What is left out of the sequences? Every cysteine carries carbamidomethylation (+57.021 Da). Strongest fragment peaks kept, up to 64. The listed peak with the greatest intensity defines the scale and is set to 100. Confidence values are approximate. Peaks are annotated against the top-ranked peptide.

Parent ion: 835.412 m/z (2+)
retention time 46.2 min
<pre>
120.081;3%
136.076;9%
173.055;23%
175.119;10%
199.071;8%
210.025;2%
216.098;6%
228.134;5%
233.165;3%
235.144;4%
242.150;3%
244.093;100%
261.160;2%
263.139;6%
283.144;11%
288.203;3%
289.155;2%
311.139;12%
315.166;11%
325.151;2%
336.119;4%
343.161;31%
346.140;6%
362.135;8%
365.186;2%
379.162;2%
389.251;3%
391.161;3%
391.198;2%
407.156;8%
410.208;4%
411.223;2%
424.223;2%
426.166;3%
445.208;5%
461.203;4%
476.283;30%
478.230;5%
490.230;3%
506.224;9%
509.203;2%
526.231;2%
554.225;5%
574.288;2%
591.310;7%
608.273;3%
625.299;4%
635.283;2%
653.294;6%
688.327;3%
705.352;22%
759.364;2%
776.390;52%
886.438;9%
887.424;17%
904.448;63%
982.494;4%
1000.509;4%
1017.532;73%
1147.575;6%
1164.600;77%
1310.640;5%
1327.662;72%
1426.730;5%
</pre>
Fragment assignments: 120.08 -> immonium F; 136.08 -> immonium Y; 173.06 -> b2; 175.12 -> y1; 216.10 -> a3; 228.13 -> int. GAV; 233.17 -> int. FL-28; 235.14 -> int. VY-28; 242.15 -> int. LQ; 244.09 -> b3; 261.16 -> int. FL; 263.14 -> int. VY; 283.14 -> int. YF-28; 288.20 -> y2; 311.14 -> int. YF; 315.17 -> a4; 325.15 -> b4-18; 343.16 -> b4; 389.25 -> y3; 391.20 -> int. GAVY; 410.21 -> int. VYF; 424.22 -> int. YFL; 476.28 -> y4; 478.23 -> a5; 506.22 -> b5; 574.29 -> y5-17; 591.31 -> y5; 625.30 -> a6; 635.28 -> b6-18; 653.29 -> b6; 688.33 -> y6-17; 705.35 -> y6; 759.36 -> y7-17; 776.39 -> y7; 886.44 -> y8-18; 887.42 -> y8-17; 904.45 -> y8; 1000.51 -> y9-17; 1017.53 -> y9; 1147.58 -> y10-17; 1164.60 -> y10; 1310.64 -> y11-17; 1327.66 -> y11; 1426.73 -> y12
First choice: DGAVYFLQANDSTLR (high)
Modifications: none | Bond coverage: 13 of 14 | Observed mass: 1668.809 Da | Residues whose order the peaks leave open: D1-G2

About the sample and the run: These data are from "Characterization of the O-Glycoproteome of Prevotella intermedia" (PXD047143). Organism of origin: Prevotella intermedia ATCC 25611 = DSM 20706. Protease for the digest: trypsin. Note that the instrument was Orbitrap Fusion Lumos.